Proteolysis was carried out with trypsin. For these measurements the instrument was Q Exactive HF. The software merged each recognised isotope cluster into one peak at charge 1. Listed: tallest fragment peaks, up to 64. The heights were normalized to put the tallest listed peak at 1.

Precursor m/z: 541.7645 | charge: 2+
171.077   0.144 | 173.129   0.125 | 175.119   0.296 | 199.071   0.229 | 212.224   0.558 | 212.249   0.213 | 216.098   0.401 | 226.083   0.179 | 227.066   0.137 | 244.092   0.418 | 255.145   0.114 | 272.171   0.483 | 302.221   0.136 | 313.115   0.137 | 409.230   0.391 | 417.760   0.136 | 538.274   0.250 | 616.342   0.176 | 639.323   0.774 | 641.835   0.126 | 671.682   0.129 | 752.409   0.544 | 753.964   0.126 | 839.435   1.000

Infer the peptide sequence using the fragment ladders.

The precursor is at m/z 541.7645, its charge is 2+, and its neutral mass is 1081.514 Da.

y ions in order from the C-terminus, measured from water plus a proton (19.018):
y1 175.119: +156.101 = R
y2 272.171: +97.052 = P
y3 409.230: +137.059 = H
y4 538.274: +129.044 = E
y5 639.323: +101.049 = T
y6 752.409: +113.086 = L/I
y7 839.435: +87.026 = S
The last y ion falls 243.09 short of MH+, which corresponds to maybe D + Q, or E + N, or G + W; order not shown

Partial sequence: <gap 243.09>SLTEHPR. I and L are not distinguished.

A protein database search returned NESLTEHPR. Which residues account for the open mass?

NE weighs 243.086, for the gap of 243.09.
The peptide's calculated mass is 1081.515 Da.

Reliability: 0.99
Matched peaks: 175.119 -> y1, 216.098 -> a2, 226.083 -> b2-H2O, 227.066 -> b2-NH3, 244.092 -> b2, 255.145 -> y2-NH3, 272.171 -> y2, 313.115 -> b3-H2O, 409.230 -> y3, 538.274 -> y4, 639.323 -> y5, 752.409 -> y6, 839.435 -> y7